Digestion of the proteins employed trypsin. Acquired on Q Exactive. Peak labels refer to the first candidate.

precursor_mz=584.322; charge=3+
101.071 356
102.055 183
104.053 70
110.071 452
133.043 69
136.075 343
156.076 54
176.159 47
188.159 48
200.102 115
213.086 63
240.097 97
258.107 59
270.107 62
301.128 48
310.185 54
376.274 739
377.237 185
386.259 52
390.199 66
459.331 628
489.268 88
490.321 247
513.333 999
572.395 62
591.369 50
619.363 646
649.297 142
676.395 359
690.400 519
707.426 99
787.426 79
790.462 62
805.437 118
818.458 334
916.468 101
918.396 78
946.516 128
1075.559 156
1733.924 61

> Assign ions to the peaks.
101.071 [Q immonium] | 102.055 [E immonium] | 110.071 [H immonium] | 136.075 [Y immonium] | 200.102 [int(AQ)] | 240.097 [int(QE-H2O)] | 258.107 [int(QE)] | 301.128 [int(YH)] | 376.274 [y1] | 377.237 [b1] | 490.321 [b2] | 513.333 [y2] | 591.369 [a3] | 619.363 [b3] | 676.395 [y3] | 690.400 [b4] | 787.426 [y4-H2O] | 790.462 [a5] | 805.437 [y4] | 818.458 [b5] | 916.468 [y5-NH3] | 946.516 [b6] | 1075.559 [b7]

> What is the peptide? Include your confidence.
[TMT6plex]-FIEAQQEYHK[TMT6plex]
Estimated probability: 0.99

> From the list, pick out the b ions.
b1, b2, b3, b4, b5, b6 and b7.

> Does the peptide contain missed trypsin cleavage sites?
None.

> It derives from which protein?
Rho GTPase-activating protein 44 (NEMVEDRAFT_v1g159777, A7RKJ0), residues 218 to 227.

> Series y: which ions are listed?
y1, y2, y3 and y4.